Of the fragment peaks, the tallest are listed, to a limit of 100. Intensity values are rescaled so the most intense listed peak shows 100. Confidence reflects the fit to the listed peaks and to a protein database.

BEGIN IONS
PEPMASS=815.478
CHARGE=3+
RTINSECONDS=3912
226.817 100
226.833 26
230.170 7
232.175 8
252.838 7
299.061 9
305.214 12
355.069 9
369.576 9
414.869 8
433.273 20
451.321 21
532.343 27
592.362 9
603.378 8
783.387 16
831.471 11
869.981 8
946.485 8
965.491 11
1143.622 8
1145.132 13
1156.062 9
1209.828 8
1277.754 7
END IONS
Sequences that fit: no confident match

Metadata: Source organism: Bdellovibrio bacteriovorus HD100. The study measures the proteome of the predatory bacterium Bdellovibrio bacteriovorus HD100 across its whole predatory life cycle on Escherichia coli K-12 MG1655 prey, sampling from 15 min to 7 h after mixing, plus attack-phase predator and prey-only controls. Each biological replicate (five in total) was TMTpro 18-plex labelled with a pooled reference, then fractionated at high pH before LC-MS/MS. The sample: strain: HD100 and K-12 MG1655; material: cell pellet; genotype: wild type; medium: Ca/HEPES buffer. Peptides were produced with trypsin as the protease. Note that the instrument was Orbitrap Fusion Lumos.